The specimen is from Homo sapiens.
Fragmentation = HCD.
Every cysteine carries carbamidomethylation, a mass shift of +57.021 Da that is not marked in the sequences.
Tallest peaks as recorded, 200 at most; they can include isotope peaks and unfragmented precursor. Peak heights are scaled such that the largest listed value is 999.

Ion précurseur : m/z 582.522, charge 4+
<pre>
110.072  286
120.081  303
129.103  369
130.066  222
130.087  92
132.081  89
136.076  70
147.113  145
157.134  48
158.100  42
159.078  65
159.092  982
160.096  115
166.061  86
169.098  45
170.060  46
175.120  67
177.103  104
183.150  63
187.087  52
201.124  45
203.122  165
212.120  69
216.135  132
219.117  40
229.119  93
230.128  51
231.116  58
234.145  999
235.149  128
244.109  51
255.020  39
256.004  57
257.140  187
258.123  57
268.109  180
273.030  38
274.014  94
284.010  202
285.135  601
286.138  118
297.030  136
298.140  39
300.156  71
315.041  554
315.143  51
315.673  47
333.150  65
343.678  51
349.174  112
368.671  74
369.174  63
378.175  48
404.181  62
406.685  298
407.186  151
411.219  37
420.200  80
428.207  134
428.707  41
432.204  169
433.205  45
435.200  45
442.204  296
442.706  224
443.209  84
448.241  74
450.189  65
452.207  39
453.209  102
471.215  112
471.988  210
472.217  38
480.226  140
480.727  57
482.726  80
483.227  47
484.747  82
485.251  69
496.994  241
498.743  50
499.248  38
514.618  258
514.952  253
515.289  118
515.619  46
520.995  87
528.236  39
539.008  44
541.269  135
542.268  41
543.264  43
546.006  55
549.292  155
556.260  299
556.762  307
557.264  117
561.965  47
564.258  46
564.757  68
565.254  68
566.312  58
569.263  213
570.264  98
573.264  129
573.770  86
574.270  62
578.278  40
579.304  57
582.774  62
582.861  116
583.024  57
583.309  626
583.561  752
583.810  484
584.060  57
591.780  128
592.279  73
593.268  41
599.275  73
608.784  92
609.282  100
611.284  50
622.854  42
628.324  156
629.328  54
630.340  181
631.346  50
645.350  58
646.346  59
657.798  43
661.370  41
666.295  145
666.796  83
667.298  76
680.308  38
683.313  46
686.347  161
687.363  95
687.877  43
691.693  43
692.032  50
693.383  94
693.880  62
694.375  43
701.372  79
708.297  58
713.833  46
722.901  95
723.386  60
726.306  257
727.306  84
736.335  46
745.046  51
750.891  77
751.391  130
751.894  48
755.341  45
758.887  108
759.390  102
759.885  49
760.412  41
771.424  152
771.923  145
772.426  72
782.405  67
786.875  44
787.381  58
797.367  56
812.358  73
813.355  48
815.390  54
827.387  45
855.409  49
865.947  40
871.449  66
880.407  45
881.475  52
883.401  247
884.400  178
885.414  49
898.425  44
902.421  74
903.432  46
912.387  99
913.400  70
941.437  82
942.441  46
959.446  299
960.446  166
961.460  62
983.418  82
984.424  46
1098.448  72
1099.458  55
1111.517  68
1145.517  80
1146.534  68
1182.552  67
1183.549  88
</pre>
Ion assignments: y1 +K (147.113) | y2 +S (234.145) | y3 +D (349.174) | y4 +V (448.241) | y5 +T (549.292) | y6 +H (686.347) | y6++ (343.678) | y7 +E (815.390) | y8 +S (902.421) | y9 +G (959.446) | y9++ (480.226) | y10 +W (1145.517) | y10++ (573.264) | y11++ +A (608.784) | y12++ +D (666.295) | y15++ +GAI (786.875) | b2 +FH (285.135) | b3 +F (432.204) | b4 +H (569.263) | b5 +W (755.341) | b5++ (378.175) | b6 +G (812.358) | b6++ (406.685) | b7 +A (883.401) | b7++ (442.204) | b8++ +I (498.743) | b9 +D (1111.517) | b9++ (556.260) | b10 +A (1182.552) | b10++ (591.780) | y1-H2O (129.103) | y1-NH3 (130.087) | y2-H2O (216.135) | y9-H2O (941.437) | y10-H2O++ (564.258) | y10-NH3++ (564.757) | y13-H2O++ (713.833) | a2 (257.140) | a4 (541.269) | a7 (855.409) | internal TV (201.124) | internal ID (229.119) | internal AW-CO (230.128) | internal WG (244.109) | internal AW (258.123) | internal AID (300.156) | internal WGA (315.143) | internal HWGA (452.207) | internal HTVD (453.209) | internal FHW (471.215) | internal FHWG (528.236) | immonium H (110.072) | immonium F (120.081) | immonium W (159.092) | immonium W isotope (160.096) | y2 isotope (235.149) | b2 isotope (286.138) | b6++ isotope (407.186) | b3 isotope (433.205) | b7++ isotope (442.706) | b7++ 2nd isotope (443.209) | internal FHW isotope (472.217) | y9++ isotope (480.727) | b8++ isotope (499.248) | a4 isotope (542.268) | b9++ isotope (556.762) | b9++ 2nd isotope (557.264) | y10-NH3++ isotope (565.254) | b4 isotope (570.264) | y10++ isotope (573.770) | y10++ 2nd isotope (574.270) | b10++ isotope (592.279) | y11++ isotope (609.282) | y12++ isotope (666.796) | y12++ 2nd isotope (667.298) | y15++ isotope (787.381) | b6 isotope (813.355) | b7 isotope (884.400) | y8 isotope (903.432) | y9-H2O isotope (942.441) | y9 isotope (960.446) | b10 isotope (1183.549)
Ranking:
1. FHFHWGAIDAWGSEHTVDSK: 99%
PTMs: none
Elemental formula: C108H143N29O30
Theoretical neutral mass: 2326.0556 Da
Matched intensity: 50%
Bond coverage: 18 of 19
Organism: Homo sapiens
Observed mass: 2326.059 Da
Order not shown by the fragments: F1-H2